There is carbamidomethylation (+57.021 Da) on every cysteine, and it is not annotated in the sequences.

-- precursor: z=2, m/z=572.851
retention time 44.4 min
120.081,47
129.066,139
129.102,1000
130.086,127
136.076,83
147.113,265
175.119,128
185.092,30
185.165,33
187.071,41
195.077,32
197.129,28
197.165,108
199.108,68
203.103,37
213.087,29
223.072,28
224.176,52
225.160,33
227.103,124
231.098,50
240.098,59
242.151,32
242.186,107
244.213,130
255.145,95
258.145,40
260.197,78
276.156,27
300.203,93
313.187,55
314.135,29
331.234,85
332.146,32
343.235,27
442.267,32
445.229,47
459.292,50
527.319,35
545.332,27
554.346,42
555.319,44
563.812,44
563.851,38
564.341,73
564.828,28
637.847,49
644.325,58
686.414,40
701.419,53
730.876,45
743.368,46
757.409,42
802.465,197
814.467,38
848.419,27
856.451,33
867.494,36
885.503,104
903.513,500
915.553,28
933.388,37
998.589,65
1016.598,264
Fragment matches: 129.102: y1-18 | 903.513: y8 | 147.113: y1 | 1016.598: y9 | 802.465: y7 | 130.086: y1-17 | 242.186: b2 | 885.503: b8 | 331.234: y3 | 260.197: y2 | 564.341: precursor-17(2+) | 998.589: b9 | 313.187: internal IQA | 701.419: y6 | 224.176: b2-18 | 459.292: y4 | 231.098: internal TE | 445.229: internal LTTE | 555.319: b5-18 | 686.414: b6 | 814.467: b7 | 563.851: precursor-18(2+) | 203.103: internal TT | 867.494: b8-18 | 225.160: b2-17 | 442.267: y4-17 | 332.146: internal TTE | 242.151: internal IQ | 185.092: internal TT-18 | 314.135: internal TTE-18 | 213.087: internal TE-18 | 343.235: b3
Shortlist: {"KLTTEIQALK": "confident"}
Molecular formula: C51H93N13O16; Calculated mass: 1143.6863 Da; Matched intensity: 66%; Backbone bonds with an ion: 8 of 9; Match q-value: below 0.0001; Source protein: Myosin heavy chain (EHI_110180, C4LU72); Protein's organism: Entamoeba histolytica; Stretches of unproven order: E5-I6

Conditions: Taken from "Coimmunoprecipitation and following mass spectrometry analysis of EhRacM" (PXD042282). The sample originates from Entamoeba histolytica HM-1:IMSS. The sample: strain: HM-1:IMSS; material: trophozoites; genotype: HA-EhRacM overexpression; treatment: DSP crosslinking; medium: BIS medium; extract: anti-HA co-immunoprecipitation eluate. Enzyme used for proteolysis: trypsin. Measured on Orbitrap Fusion Lumos.